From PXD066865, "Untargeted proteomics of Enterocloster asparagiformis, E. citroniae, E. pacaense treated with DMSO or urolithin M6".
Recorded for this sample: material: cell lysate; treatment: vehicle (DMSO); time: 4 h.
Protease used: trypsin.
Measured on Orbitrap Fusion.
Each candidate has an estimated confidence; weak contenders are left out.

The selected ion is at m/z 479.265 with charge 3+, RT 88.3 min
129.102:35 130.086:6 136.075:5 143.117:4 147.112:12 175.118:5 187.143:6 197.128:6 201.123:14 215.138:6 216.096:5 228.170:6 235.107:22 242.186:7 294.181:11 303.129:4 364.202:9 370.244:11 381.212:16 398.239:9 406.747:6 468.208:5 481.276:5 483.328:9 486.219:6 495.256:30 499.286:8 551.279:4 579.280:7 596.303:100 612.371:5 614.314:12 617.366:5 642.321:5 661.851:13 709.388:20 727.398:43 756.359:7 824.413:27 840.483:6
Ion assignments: y1-H2O at 129.102; y1-NH3 at 130.086; y1 at 147.112; int(IT-CO) at 187.143; int(IT-H2O) at 197.128; int(IT) at 215.138; int(TN) at 216.096; int(SF) at 235.107; b2 at 242.186; y2 at 294.181; int(TNS) at 303.129; b6++ at 364.202; b3 at 370.244; y3 at 381.212; b4 at 483.328; int(QLED) at 486.219; y4 at 495.256; int(KQLE) at 499.286; y5-NH3 at 579.280; y5 at 596.303; b5 at 612.371; y11++ at 661.851; y6 at 709.388; b6 at 727.398; y7 at 824.413; b7 at 840.483
Match: LKQLEDITNSFK
P(correct): 99%
Mods: none; Intensity explained: 82%; Order not shown by the fragments: none